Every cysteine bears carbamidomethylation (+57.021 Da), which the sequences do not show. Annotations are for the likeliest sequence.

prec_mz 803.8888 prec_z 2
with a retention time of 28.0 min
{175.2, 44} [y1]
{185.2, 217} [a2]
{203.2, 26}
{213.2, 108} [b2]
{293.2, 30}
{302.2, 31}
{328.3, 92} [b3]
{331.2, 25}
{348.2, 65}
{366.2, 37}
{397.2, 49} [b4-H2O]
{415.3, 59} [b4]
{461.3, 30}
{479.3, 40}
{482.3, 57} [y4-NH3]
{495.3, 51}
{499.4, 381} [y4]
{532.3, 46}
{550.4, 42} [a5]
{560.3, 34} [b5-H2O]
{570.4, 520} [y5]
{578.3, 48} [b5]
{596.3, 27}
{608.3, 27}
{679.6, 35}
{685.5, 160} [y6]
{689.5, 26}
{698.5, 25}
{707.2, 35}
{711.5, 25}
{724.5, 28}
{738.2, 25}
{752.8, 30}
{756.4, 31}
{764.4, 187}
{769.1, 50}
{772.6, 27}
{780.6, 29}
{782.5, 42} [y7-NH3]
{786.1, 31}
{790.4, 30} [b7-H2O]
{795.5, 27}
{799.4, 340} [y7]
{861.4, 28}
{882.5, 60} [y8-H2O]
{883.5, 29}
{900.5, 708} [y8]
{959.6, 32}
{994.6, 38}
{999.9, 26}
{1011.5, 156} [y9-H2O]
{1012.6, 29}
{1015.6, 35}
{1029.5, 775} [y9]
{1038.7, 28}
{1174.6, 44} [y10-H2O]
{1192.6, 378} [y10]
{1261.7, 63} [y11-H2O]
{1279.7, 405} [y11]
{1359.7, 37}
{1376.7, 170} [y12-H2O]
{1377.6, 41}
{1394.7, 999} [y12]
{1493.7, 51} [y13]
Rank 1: LVDSYETNDAPNLR (99%)
Theoretical neutral mass: 1605.7635 Da | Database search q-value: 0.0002 | Precursor neutral mass: 1605.763 Da | Order not shown by the fragments: P11-L13

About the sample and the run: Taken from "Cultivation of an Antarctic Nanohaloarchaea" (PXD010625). Conditions of this sample: run type: fraction series; organism: Candidatus Nanohaloarchaeum antarcticus with Halorubrum lacusprofundi (enrichment co-culture); material: cells (whole cell protein extract); extract: SDS-PAGE gel slice, in-gel trypsin digest; fraction: gel slice 52-95 kDa. For digestion, trypsin was used. Note that the instrument was Orbitrap Fusion Lumos. Expect fragment mass errors of up to 0.5 m/z.